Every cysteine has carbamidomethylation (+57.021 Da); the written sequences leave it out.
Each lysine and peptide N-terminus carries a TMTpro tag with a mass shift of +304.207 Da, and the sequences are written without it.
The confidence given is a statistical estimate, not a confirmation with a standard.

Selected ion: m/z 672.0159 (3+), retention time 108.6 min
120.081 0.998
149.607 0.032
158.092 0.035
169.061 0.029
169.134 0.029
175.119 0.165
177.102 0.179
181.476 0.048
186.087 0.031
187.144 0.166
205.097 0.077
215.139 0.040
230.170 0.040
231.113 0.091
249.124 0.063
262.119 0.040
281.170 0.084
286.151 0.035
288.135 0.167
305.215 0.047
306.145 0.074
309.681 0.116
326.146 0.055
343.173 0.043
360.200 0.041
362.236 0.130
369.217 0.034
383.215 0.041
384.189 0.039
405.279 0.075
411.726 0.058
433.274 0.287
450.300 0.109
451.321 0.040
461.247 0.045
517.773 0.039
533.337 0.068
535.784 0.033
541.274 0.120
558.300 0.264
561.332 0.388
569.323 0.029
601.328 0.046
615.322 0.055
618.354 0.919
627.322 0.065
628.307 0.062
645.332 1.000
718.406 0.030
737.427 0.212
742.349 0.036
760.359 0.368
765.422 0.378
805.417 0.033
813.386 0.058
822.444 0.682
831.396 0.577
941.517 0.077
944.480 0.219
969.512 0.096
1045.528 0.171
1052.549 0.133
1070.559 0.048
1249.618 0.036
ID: GAQGFGFTIADSPTGQR, firm
Mods: only the fixed ones
Elemental formula: C82[13C]7H137N23[15N]2O28
Theoretical neutral mass: 2013.0240 Da
Precursor error: +0.9 ppm
Share of listed intensity explained: 91%
Cleavages seen: 15 of 16
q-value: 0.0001
Residues whose order the peaks leave open: G15-Q16
Explained peaks: y1 = 175.12 | y3 = 360.20 | y4 = 461.25 | y5 = 558.30 | y6 = 645.33 | y7 = 760.36 | y8 = 831.40 | y9 = 944.48 | y10 = 1045.53 | y12 = 1249.62 | b1 = 362.24 | b2 = 433.27 | b3 = 561.33 | b4 = 618.35 | b5 = 765.42 | b6 = 822.44 | b7 = 969.51 | b8 = 1070.56 | y1-17 = 158.09 | y2-17 = 286.15 | y3-17 = 343.17 | y5-17 = 541.27 | y6-18 = 627.32 | y6-17 = 628.31 | y7-18 = 742.35 | y8-18 = 813.39 | b4-17 = 601.33 | b6-17 = 805.42 | b8-18 = 1052.55 | a2 = 405.28 | a3 = 533.34 | a5 = 737.43 | a7 = 941.52 | int. GF-28 = 177.10 | int. QG = 186.09 | int. TI-28 = 187.14 | int. GF = 205.10 | int. TI = 215.14 | int. FT-18 = 231.11 | int. FT = 249.12 | int. GFG = 262.12 | int. GFT-18 = 288.14 | int. GFT = 306.15 | int. PTGQ = 384.19 | imm F = 120.08 | intact tag = 305.22

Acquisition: Organisms in this study: Homo sapiens and Mus musculus. Experimental condition: run type: fraction series; material: hippocampus; tmt channels: wild type and Crbn knockout mice (4 each); fraction: 14. Digestion protease: trypsin. Mass spectrometer: Orbitrap Eclipse. Fragmentation method: HCD.